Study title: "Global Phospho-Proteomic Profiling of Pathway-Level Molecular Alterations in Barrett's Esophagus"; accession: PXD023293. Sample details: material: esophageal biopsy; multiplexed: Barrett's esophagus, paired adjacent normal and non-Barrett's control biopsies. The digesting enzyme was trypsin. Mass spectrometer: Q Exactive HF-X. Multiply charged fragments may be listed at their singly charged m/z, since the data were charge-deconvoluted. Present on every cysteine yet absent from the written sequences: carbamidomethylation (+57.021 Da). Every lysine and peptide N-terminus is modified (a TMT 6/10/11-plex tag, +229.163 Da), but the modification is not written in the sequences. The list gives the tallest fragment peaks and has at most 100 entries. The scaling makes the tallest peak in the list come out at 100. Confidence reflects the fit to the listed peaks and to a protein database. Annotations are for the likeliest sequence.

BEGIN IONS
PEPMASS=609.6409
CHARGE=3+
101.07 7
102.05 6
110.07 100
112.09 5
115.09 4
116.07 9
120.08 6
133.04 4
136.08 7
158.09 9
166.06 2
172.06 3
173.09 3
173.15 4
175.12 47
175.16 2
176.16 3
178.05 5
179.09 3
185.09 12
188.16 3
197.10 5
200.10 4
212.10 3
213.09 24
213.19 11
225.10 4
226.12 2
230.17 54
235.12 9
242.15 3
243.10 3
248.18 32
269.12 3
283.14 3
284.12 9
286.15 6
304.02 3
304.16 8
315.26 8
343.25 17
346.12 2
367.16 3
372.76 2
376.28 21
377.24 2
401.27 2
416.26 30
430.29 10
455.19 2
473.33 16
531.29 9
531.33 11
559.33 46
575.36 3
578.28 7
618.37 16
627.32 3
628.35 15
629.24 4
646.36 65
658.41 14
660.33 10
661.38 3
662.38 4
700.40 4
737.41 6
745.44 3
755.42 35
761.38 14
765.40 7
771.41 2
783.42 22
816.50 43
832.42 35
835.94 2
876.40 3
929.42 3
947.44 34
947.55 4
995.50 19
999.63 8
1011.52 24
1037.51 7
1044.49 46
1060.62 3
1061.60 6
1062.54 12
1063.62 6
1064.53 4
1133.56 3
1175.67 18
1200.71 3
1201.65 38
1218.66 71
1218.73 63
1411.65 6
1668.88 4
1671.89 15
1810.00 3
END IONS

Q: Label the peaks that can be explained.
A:
101.07  imm(Q)
102.05  imm(E)
110.07  imm(H)
112.09  imm(R-NH3)
158.09  y(1)-NH3
173.09  internal AT
175.12  y(1)
185.09  internal PD-CO
197.10  internal SH-CO
213.09  internal PD
225.10  internal SH
230.17  whole tag
235.12  internal HP
242.15  internal LQ
284.12  internal PDA
286.15  y(2)-NH3
315.26  a(1)
343.25  b(1)
346.12  internal TED
416.26  y(3)
430.29  b(2)
531.29  y(4)
531.33  a(3)
559.33  b(3)
618.37  a(4)
628.35  b(4)-H2O
629.24  internal PDATED
646.36  b(4)
660.33  y(5)
755.42  a(5)
761.38  y(6)
765.40  b(5)-H2O
783.42  b(5)
832.42  y(7)
947.44  y(8)
995.50  b(7)
1044.49  y(9)
1411.65  b(11)

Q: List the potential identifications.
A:
* LSESHPDATEDLQR (almost certain, 99%)